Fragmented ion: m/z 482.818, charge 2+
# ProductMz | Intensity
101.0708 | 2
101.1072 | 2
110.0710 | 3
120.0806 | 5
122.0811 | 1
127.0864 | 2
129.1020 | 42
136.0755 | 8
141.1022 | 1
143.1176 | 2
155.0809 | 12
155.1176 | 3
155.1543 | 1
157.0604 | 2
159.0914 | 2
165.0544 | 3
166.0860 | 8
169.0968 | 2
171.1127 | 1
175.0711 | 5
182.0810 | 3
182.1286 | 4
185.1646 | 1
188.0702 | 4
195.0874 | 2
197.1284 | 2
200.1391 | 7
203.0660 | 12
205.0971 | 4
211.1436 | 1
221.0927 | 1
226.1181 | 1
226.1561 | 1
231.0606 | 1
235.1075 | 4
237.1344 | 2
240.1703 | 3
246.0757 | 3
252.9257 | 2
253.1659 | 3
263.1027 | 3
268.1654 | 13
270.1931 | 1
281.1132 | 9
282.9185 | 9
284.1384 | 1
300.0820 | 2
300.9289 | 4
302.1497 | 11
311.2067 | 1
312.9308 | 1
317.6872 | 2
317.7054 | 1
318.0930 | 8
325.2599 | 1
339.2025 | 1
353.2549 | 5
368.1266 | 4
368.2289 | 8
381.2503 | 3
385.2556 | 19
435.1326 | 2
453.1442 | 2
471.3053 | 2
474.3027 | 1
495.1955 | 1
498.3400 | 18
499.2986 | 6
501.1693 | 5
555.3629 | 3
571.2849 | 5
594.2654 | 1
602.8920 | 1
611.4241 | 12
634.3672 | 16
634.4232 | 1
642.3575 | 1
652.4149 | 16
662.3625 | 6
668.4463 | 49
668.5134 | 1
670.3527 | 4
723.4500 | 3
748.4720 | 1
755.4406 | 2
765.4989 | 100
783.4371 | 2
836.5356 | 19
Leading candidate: KAPGIIPRL [very high, 99%]
Molecular formula: C45H81N13O10 | Explained intensity: 50% | Cleavages seen: 6 of 8 | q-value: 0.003 | From protein: ATP synthase subunit alpha, mitochondrial (atp-1, Q9XXK1) | Position in protein: 160-168 | Specificity: one end was not made by the enzyme
Assigned peaks: 101.1072 = a1; 127.0864 = int(PG-CO); 143.1176 = int(GI-CO); 155.0809 = int(PG); 169.0968 = b4-NH3²⁺; 171.1127 = int(GI); 182.1286 = b2-H2O; 200.1391 = b2; 211.1436 = int(IP); 226.1181 = int(APG); 268.1654 = int(PGI); 270.1931 = y2-H2O; 339.2025 = int(APGI); 368.2289 = y3-NH3; 381.2503 = int(PGII); 385.2556 = y3; 474.3027 = prec-NH3²⁺; 498.3400 = y4; 611.4241 = y5; 668.4463 = y6; 748.4720 = y7-NH3; 765.4989 = y7; 836.5356 = y8

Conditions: The sample under study is from Caenorhabditis elegans. Proteins were proteolysed with chymotrypsin.